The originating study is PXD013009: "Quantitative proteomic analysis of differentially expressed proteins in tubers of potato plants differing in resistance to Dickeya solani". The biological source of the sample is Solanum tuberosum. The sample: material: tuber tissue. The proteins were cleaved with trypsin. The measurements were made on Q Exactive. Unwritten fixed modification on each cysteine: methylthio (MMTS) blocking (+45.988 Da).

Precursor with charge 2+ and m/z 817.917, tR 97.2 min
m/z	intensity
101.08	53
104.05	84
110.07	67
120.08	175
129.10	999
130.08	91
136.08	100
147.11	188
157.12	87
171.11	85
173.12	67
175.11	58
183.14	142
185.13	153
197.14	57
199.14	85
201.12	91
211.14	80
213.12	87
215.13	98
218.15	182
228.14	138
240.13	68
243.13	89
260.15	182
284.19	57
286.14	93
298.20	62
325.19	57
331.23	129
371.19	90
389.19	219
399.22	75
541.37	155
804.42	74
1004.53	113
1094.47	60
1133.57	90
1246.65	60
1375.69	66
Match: MKELESLCNPIIAK, 0.50; MKELESICNPIIAK, 0.50
Neutral mass: 1633.819 Da
Assigned peaks for the leading candidate:
y1 +K	147.11
y2 +A	218.15
y3 +I	331.23
y5 +PI	541.37
y7 +CN	804.42
y9 +SL	1004.53
y10 +E	1133.57
y11 +L	1246.65
y12 +E	1375.69
b2 +MK	260.15
b3 +E	389.19
b9	1094.47
y1-H2O	129.10
internal NPI	325.19
immonium M	104.05